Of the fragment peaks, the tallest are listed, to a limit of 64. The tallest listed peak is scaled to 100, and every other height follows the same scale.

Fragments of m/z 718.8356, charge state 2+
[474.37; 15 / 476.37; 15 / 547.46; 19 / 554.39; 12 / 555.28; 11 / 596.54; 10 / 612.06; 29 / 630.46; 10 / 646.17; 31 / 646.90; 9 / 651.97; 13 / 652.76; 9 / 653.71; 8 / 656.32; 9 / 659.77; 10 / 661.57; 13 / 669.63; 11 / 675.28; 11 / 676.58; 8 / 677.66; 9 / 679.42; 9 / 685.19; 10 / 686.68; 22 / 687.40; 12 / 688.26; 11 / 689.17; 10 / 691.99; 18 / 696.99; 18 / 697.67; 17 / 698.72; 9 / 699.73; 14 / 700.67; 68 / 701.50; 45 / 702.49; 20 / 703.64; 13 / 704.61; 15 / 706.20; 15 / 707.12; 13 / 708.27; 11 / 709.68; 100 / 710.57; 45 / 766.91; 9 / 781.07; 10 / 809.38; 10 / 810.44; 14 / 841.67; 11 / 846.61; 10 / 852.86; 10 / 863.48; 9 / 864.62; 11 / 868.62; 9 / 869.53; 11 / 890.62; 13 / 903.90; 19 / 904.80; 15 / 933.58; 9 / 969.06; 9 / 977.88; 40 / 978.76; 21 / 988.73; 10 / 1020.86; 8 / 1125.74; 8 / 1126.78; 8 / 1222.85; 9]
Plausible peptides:
#1 DVDSSSHLFNTSK, very strong
Modified residues: none
Elemental formula: C60H93N17O24
Matched intensity: 17%
Observed mass: 1435.657 Da
Annotation:
[474.37; 15 = ? / 476.37; 15 = ? / 547.46; 19 = ? / 554.39; 12 = y10++ / 555.28; 11 = ? / 596.54; 10 = ? / 612.06; 29 = ? / 630.46; 10 = ? / 646.17; 31 = b12++ / 646.90; 9 = ? / 651.97; 13 = ? / 652.76; 9 = ? / 653.71; 8 = ? / 656.32; 9 = ? / 659.77; 10 = ? / 661.57; 13 = y12++ / 669.63; 11 = ? / 675.28; 11 = ? / 676.58; 8 = ? / 677.66; 9 = ? / 679.42; 9 = ? / 685.19; 10 = ? / 686.68; 22 = ? / 687.40; 12 = ? / 688.26; 11 = ? / 689.17; 10 = ? / 691.99; 18 = ? / 696.99; 18 = ? / 697.67; 17 = ? / 698.72; 9 = ? / 699.73; 14 = ? / 700.67; 68 = ? / 701.50; 45 = ? / 702.49; 20 = ? / 703.64; 13 = ? / 704.61; 15 = ? / 706.20; 15 = ? / 707.12; 13 = ? / 708.27; 11 = ? / 709.68; 100 = precursor-H2O++ / 710.57; 45 = ? / 766.91; 9 = ? / 781.07; 10 = ? / 809.38; 10 = ? / 810.44; 14 = ? / 841.67; 11 = ? / 846.61; 10 = y7 / 852.86; 10 = ? / 863.48; 9 = ? / 864.62; 11 = ? / 868.62; 9 = ? / 869.53; 11 = ? / 890.62; 13 = ? / 903.90; 19 = ? / 904.80; 15 = ? / 933.58; 9 = y8 / 969.06; 9 = ? / 977.88; 40 = ? / 978.76; 21 = ? / 988.73; 10 = ? / 1020.86; 8 = ? / 1125.74; 8 = ? / 1126.78; 8 = ? / 1222.85; 9 = ?]

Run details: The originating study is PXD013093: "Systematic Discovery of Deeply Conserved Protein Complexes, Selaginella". Sampled organism(s): Selaginella moellendorffii. Recorded for this sample: run type: fraction series; material: green tissue; extract: native protein extract, size exclusion chromatography; fraction: SEC fraction 23. Digested with trypsin. Instrument | Orbitrap Fusion Lumos. Fragment masses are of low resolution, good to about 0.5 m/z.